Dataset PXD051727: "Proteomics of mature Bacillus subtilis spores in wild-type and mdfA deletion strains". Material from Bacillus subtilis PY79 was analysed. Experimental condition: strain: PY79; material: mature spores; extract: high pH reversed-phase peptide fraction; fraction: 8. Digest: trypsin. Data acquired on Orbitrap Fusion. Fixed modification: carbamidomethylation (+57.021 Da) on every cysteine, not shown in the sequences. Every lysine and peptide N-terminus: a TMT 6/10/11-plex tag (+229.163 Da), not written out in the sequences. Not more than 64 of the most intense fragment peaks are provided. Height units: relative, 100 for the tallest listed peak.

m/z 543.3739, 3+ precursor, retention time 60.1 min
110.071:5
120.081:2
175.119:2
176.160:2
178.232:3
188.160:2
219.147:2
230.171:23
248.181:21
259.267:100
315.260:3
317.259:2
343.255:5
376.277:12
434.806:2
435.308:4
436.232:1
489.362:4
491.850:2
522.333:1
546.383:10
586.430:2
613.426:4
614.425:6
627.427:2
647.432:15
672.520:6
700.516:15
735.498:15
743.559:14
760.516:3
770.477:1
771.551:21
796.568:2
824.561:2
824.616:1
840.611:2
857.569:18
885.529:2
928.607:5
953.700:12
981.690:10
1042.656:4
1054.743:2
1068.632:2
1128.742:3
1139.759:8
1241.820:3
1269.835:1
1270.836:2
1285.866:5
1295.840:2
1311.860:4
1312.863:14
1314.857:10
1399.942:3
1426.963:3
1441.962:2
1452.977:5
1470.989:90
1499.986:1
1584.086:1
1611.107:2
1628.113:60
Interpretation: LKAPLTGLK
Certainty: confident, 99%
PTMs: only the fixed ones
Calculated monoisotopic mass: 1627.1005 Da
Precursor error: -0.4 ppm
Protein match: Putative lipoprotein YerB (yerB, O34968)
Protein positions: 33-41
Taxon: Bacillus subtilis
Precursor neutral mass: 1627.100 Da
Order taken from the database: none
Fragment assignments:
110.071:5 <?>
120.081:2 <?>
175.119:2 <?>
176.160:2 <?>
178.232:3 <?>
188.160:2 <?>
219.147:2 <?>
230.171:23 <cleaved tag>
248.181:21 <?>
259.267:100 <?>
315.260:3 <a1>
317.259:2 <?>
343.255:5 <b1>
376.277:12 <y1>
434.806:2 <b4++>
435.308:4 <?>
436.232:1 <?>
489.362:4 <y2>
491.850:2 <?>
522.333:1 <?>
546.383:10 <y3>
586.430:2 <?>
613.426:4 <?>
614.425:6 <?>
627.427:2 <?>
647.432:15 <y4>
672.520:6 <a2>
700.516:15 <b2>
735.498:15 <?>
743.559:14 <a3>
760.516:3 <y5>
770.477:1 <?>
771.551:21 <b3>
796.568:2 <?>
824.561:2 <?>
824.616:1 <?>
840.611:2 <?>
857.569:18 <y6>
885.529:2 <?>
928.607:5 <y7>
953.700:12 <a5>
981.690:10 <b5>
1042.656:4 <?>
1054.743:2 <?>
1068.632:2 <?>
1128.742:3 <?>
1139.759:8 <b7>
1241.820:3 <?>
1269.835:1 <?>
1270.836:2 <?>
1285.866:5 <y8>
1295.840:2 <?>
1311.860:4 <?>
1312.863:14 <?>
1314.857:10 <?>
1399.942:3 <?>
1426.963:3 <?>
1441.962:2 <?>
1452.977:5 <?>
1470.989:90 <?>
1499.986:1 <?>
1584.086:1 <?>
1611.107:2 <?>
1628.113:60 <prec>